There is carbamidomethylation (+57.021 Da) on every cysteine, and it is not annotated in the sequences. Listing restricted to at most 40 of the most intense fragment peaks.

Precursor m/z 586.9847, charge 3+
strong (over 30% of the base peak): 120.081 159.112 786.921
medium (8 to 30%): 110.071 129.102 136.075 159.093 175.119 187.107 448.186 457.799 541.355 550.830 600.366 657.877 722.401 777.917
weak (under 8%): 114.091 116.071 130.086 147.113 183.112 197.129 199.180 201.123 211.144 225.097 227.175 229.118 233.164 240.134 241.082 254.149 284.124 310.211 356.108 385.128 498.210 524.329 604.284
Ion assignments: 175.119 = y1 +R, 541.355 = y4 +PIR, 457.799 = y7++ +LFI, 550.830 = y9++ +GE, 600.366 = y10++ +V, 657.877 = y11++ +D, 722.401 = y12++ +E, 786.921 = y13++ +E, 187.107 = b2 +SV, 524.329 = y4-NH3, 777.917 = y13-H2O++, 159.112 = a2, 201.123 = int VE-CO, 211.144 = int IP, 229.118 = int VE, 120.081 = immonium F
Proposed peptide: SVEEDVGELFIPIRR 99%
Modified residues: none
Theoretical neutral mass: 1757.9312 Da
Error: +0.6 ppm
Explained intensity: 73%
Cleavages seen: 8 of 14
Species: Homo sapiens
Neutral mass: 1757.932 Da

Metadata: Sampled organism(s): Homo sapiens. Conditions of this sample: material: urine; clinical group: healthy; extract: protein fraction (ultrafiltration retentate, digested); fraction: fraction 6; method: LC-MS/MS, Q Exactive. The fragmentation method was HCD.